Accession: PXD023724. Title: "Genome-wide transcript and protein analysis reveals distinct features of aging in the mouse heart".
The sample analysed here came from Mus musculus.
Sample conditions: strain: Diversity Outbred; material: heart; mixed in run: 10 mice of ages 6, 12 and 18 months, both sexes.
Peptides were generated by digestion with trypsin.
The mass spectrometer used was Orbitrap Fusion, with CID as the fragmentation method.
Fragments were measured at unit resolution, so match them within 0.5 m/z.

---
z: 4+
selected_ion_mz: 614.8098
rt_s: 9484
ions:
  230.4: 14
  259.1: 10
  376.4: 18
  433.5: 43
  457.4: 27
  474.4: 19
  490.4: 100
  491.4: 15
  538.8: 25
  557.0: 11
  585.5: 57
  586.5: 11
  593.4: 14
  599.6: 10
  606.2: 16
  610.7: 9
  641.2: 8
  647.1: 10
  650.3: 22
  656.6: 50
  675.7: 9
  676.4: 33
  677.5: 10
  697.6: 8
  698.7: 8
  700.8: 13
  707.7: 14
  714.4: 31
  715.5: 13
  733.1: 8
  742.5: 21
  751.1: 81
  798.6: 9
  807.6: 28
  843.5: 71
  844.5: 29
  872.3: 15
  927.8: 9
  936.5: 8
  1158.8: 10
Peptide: (tmt)-NLQEEISDLTEQLGEGGK(tmt) with a calcium ion in place of two protons (+37.947 Da) (unlocalised) (90%)
Organism: Mus musculus | Precursor neutral mass: 2455.210 Da
Peak assignments: 376.4: y(1); 433.5: y(2); 457.4: b(2); 490.4: y(3); 491.4: y(3) 13C; 585.5: b(3); 586.5: b(3) 13C; 593.4: y(9)++; 610.7: p-H2O++++; 650.3: y(10)++; 697.6: b(4)-NH3; 707.7: y(11)++; 714.4: y(5); 715.5: y(5) 13C; 751.1: y(12)++; 798.6: y(13)-H2O++; 807.6: y(13)++; 843.5: b(5); 844.5: b(5) 13C; 872.3: b(13)++ or y(14)++; 936.5: y(15)++; 1158.8: b(8)